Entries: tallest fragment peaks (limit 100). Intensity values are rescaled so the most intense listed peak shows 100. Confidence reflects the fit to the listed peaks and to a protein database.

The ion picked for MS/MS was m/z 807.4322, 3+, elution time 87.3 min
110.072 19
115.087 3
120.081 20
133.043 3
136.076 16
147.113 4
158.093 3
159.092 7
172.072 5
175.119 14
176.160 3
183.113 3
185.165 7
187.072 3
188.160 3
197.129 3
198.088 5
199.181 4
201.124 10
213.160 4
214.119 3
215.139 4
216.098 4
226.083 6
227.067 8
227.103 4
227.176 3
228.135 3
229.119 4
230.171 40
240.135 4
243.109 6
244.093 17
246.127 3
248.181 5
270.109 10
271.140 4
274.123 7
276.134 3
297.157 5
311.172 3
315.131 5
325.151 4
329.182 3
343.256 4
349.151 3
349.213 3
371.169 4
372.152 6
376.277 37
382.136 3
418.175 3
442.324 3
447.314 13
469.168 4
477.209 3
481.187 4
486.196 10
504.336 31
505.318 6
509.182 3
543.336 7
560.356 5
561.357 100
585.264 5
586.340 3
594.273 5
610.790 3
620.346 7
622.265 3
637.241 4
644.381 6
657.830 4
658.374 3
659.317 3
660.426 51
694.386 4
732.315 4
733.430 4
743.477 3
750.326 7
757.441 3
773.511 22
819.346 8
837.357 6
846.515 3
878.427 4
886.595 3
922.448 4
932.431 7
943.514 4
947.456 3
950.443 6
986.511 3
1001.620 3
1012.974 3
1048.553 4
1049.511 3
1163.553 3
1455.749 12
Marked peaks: 376.277 y(1) +K[TMT6plex], 447.314 y(2) +A, 504.336 y(3) +G, 561.357 y(4) +G, 660.426 y(5) +V, 773.511 y(6) +L, 886.595 y(7) +I, 1001.620 y(8) +D, 274.123 b(2) +LC[Carbamidomethyl], 418.175 b(4) +GS, 622.265 b(6) +GF, 750.326 b(7) +Q, 837.357 b(8) +S, 950.443 b(9) +I, 1049.511 b(10) +V, 1163.553 b(11) +N, 732.315 b(7)-18, 819.346 b(8)-18, 932.431 b(9)-18, 246.127 a(2), 594.273 a(6), 922.448 a(9), 172.072 NG internal, 183.113 SI-18 internal, 185.165 IV-28 internal, 198.088 QS-18 internal, 199.181 IL-28 internal, 201.124 SI internal, 213.160 IV internal, 214.119 VN internal, 216.098 QS internal, 227.176 IL internal, 229.119 DI internal, 243.109 NGA internal, 244.093 QD internal, 271.140 VNG internal, 276.134 FQ internal, 311.172 QSI-18 internal, 315.131 AQD internal, 329.182 QSI internal, 349.151 GSGF internal, 371.169 NGAQ internal, 372.152 GAQD internal, 120.081 Imm-F, 133.043 Imm-C(cam), 230.171 whole tag
Proposed peptide: LC[Carbamidomethyl]GSGFQSIVNGAQDILVGGAK[TMT6plex]
Conf.: high, 99%
Other possibilities: none
PTMs: carbamidomethylation on C2 and a TMT 6/10/11-plex tag on K22
Elemental formula: C102[13C]4H175N28[15N]O33S
Calculated monoisotopic mass: 2419.2732 Da
Error: +0.6 ppm
Share of listed intensity explained: 65%
From protein: HL08109p (Acaa, Q9VL70)
Location: 93-114
Taxon: Drosophila melanogaster
Order not shown by the fragments: L1-C2, G3-S4, G5-F6, G12-Q14

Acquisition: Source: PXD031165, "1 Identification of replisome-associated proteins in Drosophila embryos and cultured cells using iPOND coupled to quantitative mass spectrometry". The biological source of the sample is Drosophila melanogaster. Experimental condition: extract: iPOND streptavidin pull-down of EdU-labelled nascent chromatin; multiplexed conditions: EdU pulse and thymidine chase replicates. The enzyme used for digestion was trypsin. Fragmentation = HCD.